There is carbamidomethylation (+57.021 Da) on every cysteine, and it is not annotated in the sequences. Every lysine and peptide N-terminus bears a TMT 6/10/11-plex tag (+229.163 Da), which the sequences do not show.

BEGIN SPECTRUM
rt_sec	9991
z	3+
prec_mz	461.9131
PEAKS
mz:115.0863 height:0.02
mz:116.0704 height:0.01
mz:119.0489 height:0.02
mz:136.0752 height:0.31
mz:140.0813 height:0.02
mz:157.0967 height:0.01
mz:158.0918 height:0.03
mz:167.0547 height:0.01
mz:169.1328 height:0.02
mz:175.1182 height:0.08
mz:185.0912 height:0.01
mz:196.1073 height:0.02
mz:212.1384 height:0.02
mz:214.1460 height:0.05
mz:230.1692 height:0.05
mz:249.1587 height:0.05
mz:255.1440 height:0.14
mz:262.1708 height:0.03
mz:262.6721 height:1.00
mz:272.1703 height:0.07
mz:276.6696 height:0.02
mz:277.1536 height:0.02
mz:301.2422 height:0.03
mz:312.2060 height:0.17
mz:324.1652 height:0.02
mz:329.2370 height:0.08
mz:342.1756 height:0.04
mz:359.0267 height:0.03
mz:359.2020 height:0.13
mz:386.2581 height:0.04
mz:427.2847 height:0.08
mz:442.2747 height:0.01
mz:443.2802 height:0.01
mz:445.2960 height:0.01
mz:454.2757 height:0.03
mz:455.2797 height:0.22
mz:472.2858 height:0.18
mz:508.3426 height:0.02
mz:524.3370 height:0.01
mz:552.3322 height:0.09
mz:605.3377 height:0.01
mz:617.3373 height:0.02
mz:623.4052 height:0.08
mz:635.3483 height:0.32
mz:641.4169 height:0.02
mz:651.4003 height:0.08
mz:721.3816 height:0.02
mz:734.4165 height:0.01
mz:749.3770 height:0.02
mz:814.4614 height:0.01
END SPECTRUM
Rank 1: VGS[Phospho]PVYLSPR, 0.99
Mods: phosphorylation on S3
Elemental formula: C57[13C]4H100N14[15N]O19P
Intensity explained: 55%
Bond coverage: 8 of 9
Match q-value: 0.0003
From protein: Uncharacterized protein (CHLRE_07g325751v5, A0A2K3DJH0)
Measured neutral mass: 1382.717 Da
Residues the ladder does not order: S3-P4
What each peak is: 635.3483 -> y5 | 136.0752 -> imm. Y | 455.2797 -> b3-98 | 472.2858 -> y4 | 255.1440 -> y2-17 | 359.2020 -> y3 | 552.3322 -> b4-98 | 175.1182 -> y1 | 329.2370 -> b1 | 651.4003 -> b5-98 | 272.1703 -> y2 | 249.1587 -> internal YL-28 | 230.1692 -> tag ion | 342.1756 -> y3-17 | 386.2581 -> b2 | 454.2757 -> y4-18 | 301.2422 -> a1 | 158.0918 -> y1-17 | 617.3373 -> y5-18 | 721.3816 -> a5 | 277.1536 -> internal YL | 749.3770 -> b5 | 734.4165 -> y6 | 814.4614 -> b6-98 | 157.0967 -> internal SP-28 | 185.0912 -> internal SP

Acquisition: This one is from Chlamydomonas reinhardtii. Conditions of this sample: method: TMT 6-plex, Q Exactive Plus. Proteolysis was carried out with trypsin. Acquired with HCD fragmentation.